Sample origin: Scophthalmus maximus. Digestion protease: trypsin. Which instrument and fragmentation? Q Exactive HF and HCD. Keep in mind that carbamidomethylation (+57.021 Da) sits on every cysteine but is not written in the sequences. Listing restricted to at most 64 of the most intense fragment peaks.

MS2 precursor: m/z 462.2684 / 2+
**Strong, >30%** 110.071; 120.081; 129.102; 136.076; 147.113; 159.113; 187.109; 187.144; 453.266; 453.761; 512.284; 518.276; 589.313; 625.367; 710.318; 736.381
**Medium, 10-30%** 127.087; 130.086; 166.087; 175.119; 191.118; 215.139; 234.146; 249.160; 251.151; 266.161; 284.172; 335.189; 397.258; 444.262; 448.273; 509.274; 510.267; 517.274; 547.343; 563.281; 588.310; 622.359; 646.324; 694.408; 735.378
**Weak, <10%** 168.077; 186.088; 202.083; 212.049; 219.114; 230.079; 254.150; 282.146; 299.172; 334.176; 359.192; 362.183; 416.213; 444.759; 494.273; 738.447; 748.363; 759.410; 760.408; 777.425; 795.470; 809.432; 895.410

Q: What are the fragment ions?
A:
- y(1), 147.113
- y(2), 284.172
- y(3), 397.258
- y(4), 512.284
- y(5), 625.367
- y(6), 738.447
- y(7), 795.470
- b(2), 186.088
- b(3), 299.172
- b(7), 777.425
- y(1)-H2O, 129.102
- y(1)-NH3, 130.086
- y(2)-H2O, 266.161
- y(4)-H2O, 494.273
- b(2)-H2O, 168.077
- b(3)-NH3, 282.146
- b(5)-H2O, 509.274
- b(6)-H2O, 622.359
- b(7)-H2O, 759.410
- b(7)-NH3, 760.408
- p-H2O++, 453.266
- p-NH3++, 453.761
- immonium H, 110.071

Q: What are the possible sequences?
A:
1. QGLLDIHK | 0.99

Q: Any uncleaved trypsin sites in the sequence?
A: None were missed.